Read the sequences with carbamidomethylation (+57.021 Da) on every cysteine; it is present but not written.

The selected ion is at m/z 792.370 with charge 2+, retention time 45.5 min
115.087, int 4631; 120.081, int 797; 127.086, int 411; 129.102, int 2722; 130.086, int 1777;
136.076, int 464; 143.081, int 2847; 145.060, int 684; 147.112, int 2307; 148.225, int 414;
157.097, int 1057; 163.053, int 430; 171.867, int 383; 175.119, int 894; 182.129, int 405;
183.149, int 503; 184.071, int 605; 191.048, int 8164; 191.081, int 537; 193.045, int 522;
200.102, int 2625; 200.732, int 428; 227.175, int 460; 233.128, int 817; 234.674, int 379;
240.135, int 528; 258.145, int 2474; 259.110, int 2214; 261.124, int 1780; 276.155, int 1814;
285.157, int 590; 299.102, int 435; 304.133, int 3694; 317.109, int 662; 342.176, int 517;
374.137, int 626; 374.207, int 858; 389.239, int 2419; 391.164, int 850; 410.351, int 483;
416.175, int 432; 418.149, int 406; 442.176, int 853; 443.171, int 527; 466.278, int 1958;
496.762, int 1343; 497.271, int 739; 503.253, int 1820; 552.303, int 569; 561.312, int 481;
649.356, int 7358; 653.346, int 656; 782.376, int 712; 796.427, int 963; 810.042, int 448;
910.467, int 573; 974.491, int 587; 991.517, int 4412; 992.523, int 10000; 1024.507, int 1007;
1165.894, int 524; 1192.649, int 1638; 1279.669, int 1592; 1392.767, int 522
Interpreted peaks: 115.09 is a1; 120.08 is imm(F); 129.10 is y1-H2O; 130.09 is y1-NH3; 136.08 is imm(Y); 143.08 is b1; 147.11 is y1; 200.10 is b2; 258.15 is y2-H2O; 276.16 is y2; 317.11 is internal GSGD; 374.21 is internal PYL; 389.24 is y3; 503.25 is internal PYLE; 552.30 is y4; 649.36 is y5; 796.43 is y6; 910.47 is y7; 1024.51 is y8
Best match: [Carbamyl]-VGSGDTNNFPYLEK
Estimated probability: 0.99
PTMs: carbamylation on the N-terminus | Calculated mass: 1582.7264 Da | Matched intensity: 41% | Source protein: N-acetylneuraminate-9-phosphate synthase (NANS, Q9NR45) | Protein positions: 132-145 | Organism: Homo sapiens | Precursor neutral mass: 1582.725 Da | Stretches of unproven order: S3-T6

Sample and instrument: This one is from Homo sapiens. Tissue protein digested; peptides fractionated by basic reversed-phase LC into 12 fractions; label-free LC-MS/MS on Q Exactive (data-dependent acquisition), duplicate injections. Recorded for this sample: material: lung tissue; clinical group: lung squamous cell carcinoma tumor; method: label-free LC-MS/MS, Q Exactive, basic reversed-phase fractionation; fraction: bRPLC fraction 10. Proteolysis was carried out with trypsin. Fragmentation | HCD.